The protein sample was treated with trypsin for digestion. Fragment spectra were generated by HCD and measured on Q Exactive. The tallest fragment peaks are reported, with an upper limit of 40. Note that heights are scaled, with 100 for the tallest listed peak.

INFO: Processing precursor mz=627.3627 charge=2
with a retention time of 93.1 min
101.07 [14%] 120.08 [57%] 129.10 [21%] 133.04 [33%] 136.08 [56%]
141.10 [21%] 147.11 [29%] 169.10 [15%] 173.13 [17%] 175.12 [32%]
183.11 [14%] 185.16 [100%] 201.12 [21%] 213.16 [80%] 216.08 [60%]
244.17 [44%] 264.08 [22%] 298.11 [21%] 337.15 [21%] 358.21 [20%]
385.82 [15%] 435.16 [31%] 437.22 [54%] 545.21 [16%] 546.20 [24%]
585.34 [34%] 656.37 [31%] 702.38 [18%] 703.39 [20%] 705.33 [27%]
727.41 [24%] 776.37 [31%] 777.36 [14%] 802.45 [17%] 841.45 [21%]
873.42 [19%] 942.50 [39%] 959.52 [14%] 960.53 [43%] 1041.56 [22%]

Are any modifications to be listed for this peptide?
No modifications to list.

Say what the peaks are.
[(185.16, "a2"), (213.16, "b2"), (244.17, "y2"), (942.50, "y10"), (585.34, "y6"), (656.37, "y7"), (147.11, "y1"), (727.41, "y8"), (1041.56, "y11"), (841.45, "y9"), (129.10, "y1-H2O"), (358.21, "y3")]

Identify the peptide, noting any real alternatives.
{"LVVTNAAGGLNPK": "99%"}